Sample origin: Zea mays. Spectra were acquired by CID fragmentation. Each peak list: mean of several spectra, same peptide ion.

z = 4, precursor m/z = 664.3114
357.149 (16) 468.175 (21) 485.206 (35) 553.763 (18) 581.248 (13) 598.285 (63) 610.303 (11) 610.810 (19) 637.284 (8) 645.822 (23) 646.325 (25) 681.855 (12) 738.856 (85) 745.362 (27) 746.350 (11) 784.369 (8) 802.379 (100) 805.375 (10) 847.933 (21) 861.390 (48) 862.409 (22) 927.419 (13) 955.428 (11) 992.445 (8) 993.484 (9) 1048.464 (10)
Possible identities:
1. VTHGVDHVFNLAADMGGMGFIQSNH	90%
Chemical formula: C115H172N34O35S2
Monoisotopic mass: 2653.2166 Da
Intensity explained: 81%
Bond coverage: 11 of 24
Order not fixed by the main ion series: V1-H7, V8-N10, A13-D14, M15-G17, S23-H25
Annotation:
357.15 y3
485.21 y4
598.29 y5
745.36 y6
802.38 y7
746.35 b7
553.76 b10++
610.30 b11++
645.82 b12++
738.86 b14++
861.39 b17++
955.43 b19++
637.28 b19+++
468.18 y4-NH3
581.25 y5-NH3
784.37 y7-H2O
646.33 b12++ 13C